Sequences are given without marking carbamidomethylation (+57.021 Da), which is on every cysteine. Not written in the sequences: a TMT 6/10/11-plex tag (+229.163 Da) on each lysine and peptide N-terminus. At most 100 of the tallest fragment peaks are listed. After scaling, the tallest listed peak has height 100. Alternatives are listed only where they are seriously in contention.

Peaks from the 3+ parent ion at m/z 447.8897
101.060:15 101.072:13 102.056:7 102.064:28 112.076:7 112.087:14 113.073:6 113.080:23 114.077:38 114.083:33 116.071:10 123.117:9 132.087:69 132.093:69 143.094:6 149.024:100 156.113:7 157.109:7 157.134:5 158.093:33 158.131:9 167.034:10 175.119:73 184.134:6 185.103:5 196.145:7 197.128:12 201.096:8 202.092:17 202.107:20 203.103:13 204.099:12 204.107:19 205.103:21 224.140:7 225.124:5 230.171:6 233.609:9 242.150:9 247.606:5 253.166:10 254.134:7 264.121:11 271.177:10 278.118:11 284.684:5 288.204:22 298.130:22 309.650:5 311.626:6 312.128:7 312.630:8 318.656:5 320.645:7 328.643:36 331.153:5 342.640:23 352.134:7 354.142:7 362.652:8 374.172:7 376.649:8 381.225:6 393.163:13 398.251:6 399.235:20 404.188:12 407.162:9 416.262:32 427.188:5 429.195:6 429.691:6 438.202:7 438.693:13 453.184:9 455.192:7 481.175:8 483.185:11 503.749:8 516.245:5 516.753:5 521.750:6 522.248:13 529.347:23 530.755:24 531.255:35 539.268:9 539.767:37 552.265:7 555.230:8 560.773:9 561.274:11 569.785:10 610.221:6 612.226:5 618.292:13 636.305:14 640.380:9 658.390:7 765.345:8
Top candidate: unassigned

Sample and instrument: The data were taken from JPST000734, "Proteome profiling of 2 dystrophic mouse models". The sample is from Mus musculus. Conditions of this sample: strain: C57BL/6 background; material: tibialis anterior muscle; health: mixed: healthy and Duchenne muscular dystrophy models; multiplexed genotypes: wild type, mdx, mdx52 (3 mice each); fraction: IEF fraction 48. Enzymatic digestion was performed using trypsin. The measurements used Q Exactive as the mass spectrometer and HCD for fragmentation.